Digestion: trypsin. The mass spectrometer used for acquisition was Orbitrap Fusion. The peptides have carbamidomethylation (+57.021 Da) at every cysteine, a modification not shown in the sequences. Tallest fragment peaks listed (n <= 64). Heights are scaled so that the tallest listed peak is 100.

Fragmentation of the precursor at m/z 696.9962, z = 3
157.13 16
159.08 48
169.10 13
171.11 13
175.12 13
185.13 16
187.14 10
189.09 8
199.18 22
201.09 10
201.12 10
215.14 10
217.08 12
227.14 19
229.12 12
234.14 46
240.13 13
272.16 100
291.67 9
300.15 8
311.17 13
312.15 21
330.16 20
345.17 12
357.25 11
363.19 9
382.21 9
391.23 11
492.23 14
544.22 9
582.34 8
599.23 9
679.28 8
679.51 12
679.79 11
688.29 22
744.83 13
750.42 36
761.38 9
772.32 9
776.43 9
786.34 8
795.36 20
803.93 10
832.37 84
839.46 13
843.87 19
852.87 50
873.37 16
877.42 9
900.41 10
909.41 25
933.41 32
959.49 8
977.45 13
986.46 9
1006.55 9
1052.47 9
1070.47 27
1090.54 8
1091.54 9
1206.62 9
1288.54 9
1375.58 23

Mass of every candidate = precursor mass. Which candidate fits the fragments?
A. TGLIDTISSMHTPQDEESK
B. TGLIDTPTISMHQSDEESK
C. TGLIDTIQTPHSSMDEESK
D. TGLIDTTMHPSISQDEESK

TGLIDTISSMHTPQDEESK (A). b and y ions matched to peaks: 15 for A, 9 for B, 11 for C and 9 for D.

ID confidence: very high, 99%
Peak assignments:
ion	m/z
b2	159.08
internal-GL	171.11
internal-TI-CO	187.14
internal-DT-CO	189.09
internal-IS	201.12
internal-TI	215.14
internal-DT	217.08
internal-ID	229.12
y2	234.14
b3	272.16
internal-IDT-H2O	312.15
internal-IDT	330.16
y3-H2O	345.17
y3	363.19
y4	492.23
internal-PQDEE	599.23
y12-H2O 2+	679.28
y12-H2O 2+ iso1	679.79
y12 2+	688.29
y13 2+	744.83
y14 2+	795.36
y7	832.37
y15-H2O 2+	843.87
y15 2+	852.87
y16-H2O 2+	900.41
y16 2+	909.41
y8	933.41
y9-H2O	1052.47
y9	1070.47
y11	1288.54
y12	1375.58